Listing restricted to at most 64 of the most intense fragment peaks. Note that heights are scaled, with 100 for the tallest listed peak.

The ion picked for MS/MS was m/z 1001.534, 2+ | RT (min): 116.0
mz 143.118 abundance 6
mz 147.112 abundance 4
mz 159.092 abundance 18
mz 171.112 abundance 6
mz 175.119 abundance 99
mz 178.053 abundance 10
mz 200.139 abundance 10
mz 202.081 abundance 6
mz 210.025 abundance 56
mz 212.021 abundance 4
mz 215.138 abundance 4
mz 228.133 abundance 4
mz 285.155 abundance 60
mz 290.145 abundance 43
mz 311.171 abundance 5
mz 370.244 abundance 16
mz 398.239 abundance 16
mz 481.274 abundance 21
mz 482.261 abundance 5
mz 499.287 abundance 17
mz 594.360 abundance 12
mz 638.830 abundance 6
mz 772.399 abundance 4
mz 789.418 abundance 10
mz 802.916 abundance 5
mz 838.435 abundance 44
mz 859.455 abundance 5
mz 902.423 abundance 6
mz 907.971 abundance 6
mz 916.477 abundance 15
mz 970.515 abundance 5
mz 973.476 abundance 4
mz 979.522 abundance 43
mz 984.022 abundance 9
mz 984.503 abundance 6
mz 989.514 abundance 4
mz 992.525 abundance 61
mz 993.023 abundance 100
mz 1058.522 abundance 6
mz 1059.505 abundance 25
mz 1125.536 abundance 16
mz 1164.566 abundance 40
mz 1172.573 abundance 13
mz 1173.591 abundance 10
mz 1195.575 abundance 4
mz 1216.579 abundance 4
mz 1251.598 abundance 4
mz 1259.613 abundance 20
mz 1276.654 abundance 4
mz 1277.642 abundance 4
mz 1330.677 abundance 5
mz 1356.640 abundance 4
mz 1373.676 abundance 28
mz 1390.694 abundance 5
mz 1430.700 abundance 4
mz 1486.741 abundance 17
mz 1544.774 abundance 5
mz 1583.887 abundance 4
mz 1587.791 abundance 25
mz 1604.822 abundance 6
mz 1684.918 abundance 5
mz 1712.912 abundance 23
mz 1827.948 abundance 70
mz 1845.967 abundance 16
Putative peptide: AVNITINSIGTELTREDR (99%)
Modifications: none
Formula: C83H144N26O31
Theoretical neutral mass: 2001.0491 Da
Share of listed intensity explained: 69%
Cleavages seen: 10 of 17
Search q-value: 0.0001
Measured neutral mass: 2001.053 Da
Annotated peaks: y1 (175.119); y2 (290.145); y6 (789.418); y11 (1276.654); y11(2+) (638.830); y12 (1390.694); y14 (1604.822); y14(2+) (802.916); y15(2+) (859.455); y16(2+) (916.477); b2 (171.112); b3 (285.155); b4 (398.239); b5 (499.287); b15 (1583.887); b16 (1712.912); b17 (1827.948); y6-NH3 (772.399); y9-H2O (1058.522); y9-NH3 (1059.505); y11-NH3 (1259.613); y12-NH3 (1373.676); y13-NH3 (1486.741); y14-NH3 (1587.791); y16-NH3(2+) (907.971); b5-H2O (481.274); b5-NH3 (482.261); b6-H2O (594.360); a2 (143.118); a4 (370.244); a16 (1684.918); prec-H2O(2+) (992.525); prec-NH3(2+) (993.023); NI-CO internal (200.139); NS internal (202.081); IT internal (215.138); NI internal (228.133)

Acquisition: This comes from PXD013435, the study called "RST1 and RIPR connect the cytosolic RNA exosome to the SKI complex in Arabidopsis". The sample was sourced from Arabidopsis thaliana. Co-immunoprecipitation proteomics in Arabidopsis flower buds to identify partners of the cytosolic RNA exosome. GFP-tagged RST1, RIPR, RRP41, RRP45B/CER7 and RRP45A were used as baits, compared with control IPs (wild type or free GFP with anti-GFP antibodies, and anti-HA IPs). Experimental condition: strain: Col-0; material: flower buds. The proteins were cleaved with trypsin. What were the spectra measured on? Q Exactive.